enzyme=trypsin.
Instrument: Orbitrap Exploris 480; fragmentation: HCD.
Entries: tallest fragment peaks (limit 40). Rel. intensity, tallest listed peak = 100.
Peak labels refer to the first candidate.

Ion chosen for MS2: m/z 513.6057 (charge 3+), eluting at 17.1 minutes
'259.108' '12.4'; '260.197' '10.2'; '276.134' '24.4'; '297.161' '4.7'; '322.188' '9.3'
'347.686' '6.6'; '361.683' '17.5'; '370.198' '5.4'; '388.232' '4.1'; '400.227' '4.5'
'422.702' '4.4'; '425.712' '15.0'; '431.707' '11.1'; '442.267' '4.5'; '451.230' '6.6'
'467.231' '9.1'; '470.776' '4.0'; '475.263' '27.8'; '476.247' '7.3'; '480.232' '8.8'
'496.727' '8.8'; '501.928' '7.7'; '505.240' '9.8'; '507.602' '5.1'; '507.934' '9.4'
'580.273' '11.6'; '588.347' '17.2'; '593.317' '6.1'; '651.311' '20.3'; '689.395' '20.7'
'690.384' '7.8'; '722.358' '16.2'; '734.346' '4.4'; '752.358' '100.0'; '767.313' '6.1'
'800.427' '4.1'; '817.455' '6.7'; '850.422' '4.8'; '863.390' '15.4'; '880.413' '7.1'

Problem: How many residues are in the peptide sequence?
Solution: It has 13 residues.

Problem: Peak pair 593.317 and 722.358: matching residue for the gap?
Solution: Between the peaks lies a gap of 129.041, matching glutamate (E), for which the residue mass is 129.043.

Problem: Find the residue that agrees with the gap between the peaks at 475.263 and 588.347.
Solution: The gap amounts to 113.084; the matching residue is leucine or isoleucine (L/I) at residue mass 113.084.

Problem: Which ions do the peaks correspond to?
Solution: 297.161 (b(5)^2+), 361.683 (b(6)^2+), 388.232 (y(3)), 400.227 (y(7)-18^2+), 425.712 (b(7)^2+), 467.231 (b(8)-18^2+), 475.263 (y(4)), 480.232 (b(4)), 507.602 (p-18^3+), 507.934 (p-17^3+), 588.347 (y(5)), 593.317 (b(5)), 689.395 (y(6)), 722.358 (b(6)), 800.427 (y(7)-17), 817.455 (y(7)), 850.422 (b(7))

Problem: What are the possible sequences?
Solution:
  HRADLEQTLSNVR (0.99)
Further peaks fit a co-eluting peptide: FQTAEEFR [z=2] - 276.134 (b(2)), 322.188 (y(2)), 451.230 (y(3)), 580.273 (y(4)), 651.311 (y(5)), 752.358 (y(6)), 880.413 (y(7))